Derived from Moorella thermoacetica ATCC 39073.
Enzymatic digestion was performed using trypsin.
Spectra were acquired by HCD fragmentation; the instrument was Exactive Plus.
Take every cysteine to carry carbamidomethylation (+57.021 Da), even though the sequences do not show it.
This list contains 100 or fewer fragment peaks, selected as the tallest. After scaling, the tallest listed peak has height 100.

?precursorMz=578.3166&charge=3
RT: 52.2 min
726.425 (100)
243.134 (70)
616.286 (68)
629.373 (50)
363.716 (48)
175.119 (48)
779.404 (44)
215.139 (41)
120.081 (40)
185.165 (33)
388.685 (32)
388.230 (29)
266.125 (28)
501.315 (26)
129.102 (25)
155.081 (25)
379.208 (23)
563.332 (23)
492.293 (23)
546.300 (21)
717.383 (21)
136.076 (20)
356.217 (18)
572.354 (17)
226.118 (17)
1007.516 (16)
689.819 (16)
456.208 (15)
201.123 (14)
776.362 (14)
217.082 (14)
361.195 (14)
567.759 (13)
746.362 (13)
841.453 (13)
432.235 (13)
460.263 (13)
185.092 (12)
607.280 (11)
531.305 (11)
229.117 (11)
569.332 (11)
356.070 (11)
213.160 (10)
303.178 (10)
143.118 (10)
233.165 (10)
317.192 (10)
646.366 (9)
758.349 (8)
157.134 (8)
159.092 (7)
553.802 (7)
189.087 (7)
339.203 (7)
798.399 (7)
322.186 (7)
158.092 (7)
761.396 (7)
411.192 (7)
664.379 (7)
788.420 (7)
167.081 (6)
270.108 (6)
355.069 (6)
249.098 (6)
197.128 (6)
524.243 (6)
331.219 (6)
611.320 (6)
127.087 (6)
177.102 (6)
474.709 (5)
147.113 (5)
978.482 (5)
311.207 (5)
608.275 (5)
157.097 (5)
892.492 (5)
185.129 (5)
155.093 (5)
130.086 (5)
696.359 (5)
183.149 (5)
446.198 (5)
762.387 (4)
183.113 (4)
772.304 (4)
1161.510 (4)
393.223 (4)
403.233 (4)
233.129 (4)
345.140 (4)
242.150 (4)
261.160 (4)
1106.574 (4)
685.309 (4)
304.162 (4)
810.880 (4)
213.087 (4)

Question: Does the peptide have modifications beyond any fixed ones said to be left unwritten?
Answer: Modifications to report: none.

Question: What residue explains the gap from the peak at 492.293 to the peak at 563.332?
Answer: Gap: 71.039 | Match: alanine (A) | Residue mass: 71.037

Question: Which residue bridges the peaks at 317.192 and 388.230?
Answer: A residue mass of 71.037, that of alanine (A), matches the observed gap of 71.038.

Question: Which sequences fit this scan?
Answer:
  HQILATDIDPGALAAAR | very strong

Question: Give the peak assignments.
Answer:
y1-NH3	158.09
y1	175.12
internal PGA	226.12
internal GAL	242.15
b2-NH3	249.10
b2	266.13
internal DPG	270.11
y3	317.19
internal PGAL	339.20
b3-H2O	361.20
y8 2+	363.72
b3	379.21
y4	388.23
b4	492.29
y5	501.32
b5-NH3	546.30
b5	563.33
y6	572.35
y7	629.37
b6-H2O	646.37
b6	664.38
y8	726.43
b7-H2O	761.40
b7	779.40
y9	841.45
b8	892.49
b9	1007.52

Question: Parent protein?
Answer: protein-glutamate O-methyltransferase (Moth_0801, Q2RKC0), residues 124 to 140 (not unique: other genes encoding it, 1).

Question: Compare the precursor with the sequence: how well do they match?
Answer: Calculated m/z: 578.3162; error: +0.7 ppm.

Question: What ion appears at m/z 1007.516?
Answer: It is b9 at m/z 1007.516: the first 9 residues (HQILATDID), charge 1+.